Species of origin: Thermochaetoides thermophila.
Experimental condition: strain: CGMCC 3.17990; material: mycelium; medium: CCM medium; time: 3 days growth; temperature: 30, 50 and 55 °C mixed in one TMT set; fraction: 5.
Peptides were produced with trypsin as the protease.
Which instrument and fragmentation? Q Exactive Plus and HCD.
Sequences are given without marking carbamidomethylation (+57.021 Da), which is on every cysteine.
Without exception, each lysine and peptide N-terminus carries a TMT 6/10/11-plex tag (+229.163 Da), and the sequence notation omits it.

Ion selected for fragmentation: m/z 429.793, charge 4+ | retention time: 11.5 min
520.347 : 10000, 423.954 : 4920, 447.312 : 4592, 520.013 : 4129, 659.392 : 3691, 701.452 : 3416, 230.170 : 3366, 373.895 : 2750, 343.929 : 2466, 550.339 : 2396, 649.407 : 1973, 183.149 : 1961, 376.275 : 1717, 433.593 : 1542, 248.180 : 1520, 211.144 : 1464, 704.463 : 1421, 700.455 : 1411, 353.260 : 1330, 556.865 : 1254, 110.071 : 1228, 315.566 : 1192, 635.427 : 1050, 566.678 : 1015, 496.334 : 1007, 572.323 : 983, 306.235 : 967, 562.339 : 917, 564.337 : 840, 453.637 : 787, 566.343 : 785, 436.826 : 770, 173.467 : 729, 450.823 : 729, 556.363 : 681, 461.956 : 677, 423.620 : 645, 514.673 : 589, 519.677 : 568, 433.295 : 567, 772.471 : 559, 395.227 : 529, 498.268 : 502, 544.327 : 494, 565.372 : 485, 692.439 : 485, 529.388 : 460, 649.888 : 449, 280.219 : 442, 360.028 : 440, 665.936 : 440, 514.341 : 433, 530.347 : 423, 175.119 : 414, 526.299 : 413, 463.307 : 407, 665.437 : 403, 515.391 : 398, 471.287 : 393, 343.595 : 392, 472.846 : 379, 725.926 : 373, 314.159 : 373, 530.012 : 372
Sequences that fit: {"KKLPDAK": 0.99}
Formula: C68[13C]16H146N14[15N]4O18 | Calculated monoisotopic mass: 1715.1481 Da | Measured neutral mass: 1715.143 Da | Stretches of unproven order: none
Assigned peaks:
520.347 : 10000 [?], 423.954 : 4920 [b5+++], 447.312 : 4592 [y2], 520.013 : 4129 [?], 659.392 : 3691 [y4], 701.452 : 3416 [?], 230.170 : 3366 [tag ion], 373.895 : 2750 [?], 343.929 : 2466 [?], 550.339 : 2396 [?], 649.407 : 1973 [?], 183.149 : 1961 [?], 376.275 : 1717 [y1], 433.593 : 1542 [?], 248.180 : 1520 [?], 211.144 : 1464 [?], 704.463 : 1421 [?], 700.455 : 1411 [?], 353.260 : 1330 [b3+++], 556.865 : 1254 [?], 110.071 : 1228 [?], 315.566 : 1192 [b2+++], 635.427 : 1050 [b5++], 566.678 : 1015 [?], 496.334 : 1007 [?], 572.323 : 983 [?], 306.235 : 967 [?], 562.339 : 917 [y3], 564.337 : 840 [?], 453.637 : 787 [?], 566.343 : 785 [?], 436.826 : 770 [?], 173.467 : 729 [?], 450.823 : 729 [?], 556.363 : 681 [y6-H2O++], 461.956 : 677 [?], 423.620 : 645 [?], 514.673 : 589 [?], 519.677 : 568 [?], 433.295 : 567 [?], 772.471 : 559 [y5], 395.227 : 529 [?], 498.268 : 502 [?], 544.327 : 494 [y3-H2O], 565.372 : 485 [y6++], 692.439 : 485 [?], 529.388 : 460 [b3++], 649.888 : 449 [?], 280.219 : 442 [?], 360.028 : 440 [?], 665.936 : 440 [?], 514.341 : 433 [?], 530.347 : 423 [?], 175.119 : 414 [?], 526.299 : 413 [?], 463.307 : 407 [?], 665.437 : 403 [?], 515.391 : 398 [?], 471.287 : 393 [?], 343.595 : 392 [?], 472.846 : 379 [b2++], 725.926 : 373 [?], 314.159 : 373 [?], 530.012 : 372 [?]